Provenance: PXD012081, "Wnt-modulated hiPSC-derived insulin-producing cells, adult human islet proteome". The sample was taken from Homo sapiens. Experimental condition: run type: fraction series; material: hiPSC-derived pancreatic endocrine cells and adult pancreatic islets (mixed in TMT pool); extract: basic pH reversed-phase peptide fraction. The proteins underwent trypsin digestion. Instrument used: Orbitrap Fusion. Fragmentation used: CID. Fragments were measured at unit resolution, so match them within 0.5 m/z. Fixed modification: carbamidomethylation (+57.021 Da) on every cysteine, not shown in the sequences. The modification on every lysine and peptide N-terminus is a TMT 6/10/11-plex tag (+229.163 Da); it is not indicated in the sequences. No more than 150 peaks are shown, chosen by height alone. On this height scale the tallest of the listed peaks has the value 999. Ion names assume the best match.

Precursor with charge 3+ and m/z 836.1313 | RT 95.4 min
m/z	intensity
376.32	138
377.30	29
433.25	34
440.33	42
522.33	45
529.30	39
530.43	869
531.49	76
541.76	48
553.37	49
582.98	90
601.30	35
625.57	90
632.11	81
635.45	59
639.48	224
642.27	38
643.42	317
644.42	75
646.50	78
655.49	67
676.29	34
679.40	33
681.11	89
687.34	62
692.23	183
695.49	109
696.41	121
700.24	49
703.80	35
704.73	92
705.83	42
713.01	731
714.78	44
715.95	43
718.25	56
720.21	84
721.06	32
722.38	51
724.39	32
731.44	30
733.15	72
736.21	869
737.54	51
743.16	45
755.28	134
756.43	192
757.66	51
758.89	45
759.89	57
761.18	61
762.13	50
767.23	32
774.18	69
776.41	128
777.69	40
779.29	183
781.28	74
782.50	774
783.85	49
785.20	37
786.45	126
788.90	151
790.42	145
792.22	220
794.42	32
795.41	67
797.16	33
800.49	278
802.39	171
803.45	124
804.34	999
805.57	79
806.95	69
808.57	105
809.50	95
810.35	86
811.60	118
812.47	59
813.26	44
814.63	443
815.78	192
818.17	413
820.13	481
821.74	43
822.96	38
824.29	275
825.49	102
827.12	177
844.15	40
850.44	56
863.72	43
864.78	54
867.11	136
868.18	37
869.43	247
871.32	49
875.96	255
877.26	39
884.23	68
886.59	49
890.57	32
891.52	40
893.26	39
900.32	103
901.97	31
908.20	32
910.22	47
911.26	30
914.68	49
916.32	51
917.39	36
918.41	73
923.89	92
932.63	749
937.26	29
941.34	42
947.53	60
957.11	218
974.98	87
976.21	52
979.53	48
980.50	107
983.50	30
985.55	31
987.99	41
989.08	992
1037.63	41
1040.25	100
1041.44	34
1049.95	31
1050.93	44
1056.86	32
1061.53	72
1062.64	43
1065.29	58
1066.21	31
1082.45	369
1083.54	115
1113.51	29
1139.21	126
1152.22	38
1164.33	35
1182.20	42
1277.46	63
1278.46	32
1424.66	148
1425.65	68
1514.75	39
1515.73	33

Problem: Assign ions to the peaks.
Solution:
m/z 376.32: y1
m/z 377.30: y1+i
m/z 433.25: y2
m/z 530.43: y3
m/z 531.49: y3+i
m/z 582.98: b8^2
m/z 639.48: b9^2
m/z 643.42: y4
m/z 644.42: y4+i
m/z 695.49: b4
m/z 713.01: b10^2
m/z 756.43: y5
m/z 824.29: b5
m/z 867.11: b13-H2O^2
m/z 875.96: b13^2
m/z 932.63: b14^2
m/z 974.98: y15^2
m/z 985.55: y7
m/z 989.08: b15^2
m/z 1082.45: y8
m/z 1083.54: y8+i
m/z 1424.66: b10
m/z 1425.65: b10+i

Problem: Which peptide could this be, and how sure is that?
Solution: SQIHEPENLM(ox)PTQIIPGK
Est. probability: 0.99

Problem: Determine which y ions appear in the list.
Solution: y1, y2, y3, y4, y5, y7, y8 and y15.